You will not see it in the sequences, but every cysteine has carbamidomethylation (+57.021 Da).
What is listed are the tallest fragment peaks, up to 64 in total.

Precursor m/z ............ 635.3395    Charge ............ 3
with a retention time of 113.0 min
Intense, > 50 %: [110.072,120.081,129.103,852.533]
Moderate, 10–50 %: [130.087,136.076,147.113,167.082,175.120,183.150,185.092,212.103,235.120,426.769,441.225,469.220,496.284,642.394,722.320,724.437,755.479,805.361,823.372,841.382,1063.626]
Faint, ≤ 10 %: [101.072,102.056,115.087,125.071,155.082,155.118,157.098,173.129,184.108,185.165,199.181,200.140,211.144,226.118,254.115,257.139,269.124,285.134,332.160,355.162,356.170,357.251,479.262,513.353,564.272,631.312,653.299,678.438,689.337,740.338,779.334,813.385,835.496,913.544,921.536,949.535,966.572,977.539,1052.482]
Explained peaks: {"147.11": "y1 +K", "357.25": "y3 +PI", "513.35": "y4 +R", "642.39": "y5 +E", "755.48": "y6 +L", "852.53": "y7 +P", "426.77": "y7++", "966.57": "y8 +N", "1063.63": "y9 +P", "185.09": "b2 +[+42.0106]-AA", "332.16": "b3 +F", "469.22": "b4 +H", "653.30": "b6 +PS", "740.34": "b7 +S", "841.38": "b8 +T", "1052.48": "b10 +PN", "129.10": "y1-H2O", "130.09": "y1-NH3", "835.50": "y7-NH3", "167.08": "b2-H2O", "722.32": "b7-H2O", "823.37": "b8-H2O", "157.10": "a2", "441.23": "a4", "813.39": "a8", "183.15": "internal-PL-CO", "184.11": "internal-PN-CO", "211.14": "internal-PL", "212.10": "internal-PN", "235.12": "internal-HP", "257.14": "internal-FH-CO", "285.13": "internal-FH", "356.17": "internal-AFH", "102.06": "imm(E)", "110.07": "imm(H)", "120.08": "imm(F)"}
Leading candidate: [+42.0106]-AAFHPSSTPNPLERPIK (0.99)
Mods: acetylation on the N-terminus | Monoisotopic mass: 1902.9952 Da | Bonds covered: 13 of 16 | From protein: Rho GTPase-activating protein 25 (ARHGAP25, P42331) | Protein positions: 33-49

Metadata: Species: Homo sapiens. Sample details: material: peripheral blood mononuclear cells; treatment: inflammatory stimulation; extract: cytoplasmic protein fraction; method: Q Exactive, shotgun LC-MS/MS. Tandem mass spectra were obtained by HCD.